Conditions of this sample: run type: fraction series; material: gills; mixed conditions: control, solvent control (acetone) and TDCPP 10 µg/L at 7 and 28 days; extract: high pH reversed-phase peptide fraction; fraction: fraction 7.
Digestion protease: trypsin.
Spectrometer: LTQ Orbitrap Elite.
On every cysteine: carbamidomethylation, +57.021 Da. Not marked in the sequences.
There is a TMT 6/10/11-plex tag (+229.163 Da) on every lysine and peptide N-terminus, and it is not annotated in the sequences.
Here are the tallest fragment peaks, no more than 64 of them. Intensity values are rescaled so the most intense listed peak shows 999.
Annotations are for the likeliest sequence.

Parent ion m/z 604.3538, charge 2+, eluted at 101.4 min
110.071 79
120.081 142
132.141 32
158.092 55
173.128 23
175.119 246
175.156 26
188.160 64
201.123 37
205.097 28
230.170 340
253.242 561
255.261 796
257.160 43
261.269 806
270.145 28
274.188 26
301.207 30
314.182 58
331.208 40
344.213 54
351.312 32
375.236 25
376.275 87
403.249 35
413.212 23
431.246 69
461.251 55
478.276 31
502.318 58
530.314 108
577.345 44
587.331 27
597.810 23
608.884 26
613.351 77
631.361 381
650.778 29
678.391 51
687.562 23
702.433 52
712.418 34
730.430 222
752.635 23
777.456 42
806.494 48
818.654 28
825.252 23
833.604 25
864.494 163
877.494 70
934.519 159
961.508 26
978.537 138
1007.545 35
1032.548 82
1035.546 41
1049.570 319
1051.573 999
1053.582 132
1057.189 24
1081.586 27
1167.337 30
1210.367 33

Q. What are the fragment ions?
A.
y1+: 175.119
y2+: 274.188
y3+: 331.208
y4+: 478.276
y5+: 577.345
y6+: 678.391
y7+: 777.456
y8+: 864.494
b1+: 344.213
b2+: 431.246
b3+: 530.314
b4+: 631.361
b5+: 730.430
b6+: 877.494
b7+: 934.519
y1-NH3+: 158.092
y2-NH3+: 257.160
y3-NH3+: 314.182
y4-NH3+: 461.251
b4-H2O+: 613.351
b5-H2O+: 712.418
a2+: 403.249
a3+: 502.318
a5+: 702.433
Imm-F: 120.081
intact tag: 230.170

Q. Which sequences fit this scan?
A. NSVTVFGVR (confidence 0.99)

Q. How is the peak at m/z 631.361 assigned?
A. m/z 631.361 is assigned as b4+, that is, the first 4 residues (NSVT), charge 1+.

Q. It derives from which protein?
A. Alpha-galactosidase (MGAL_10B030164, A0A8B6FIB0), residues 86 to 94.

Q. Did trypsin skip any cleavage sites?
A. Count: 0.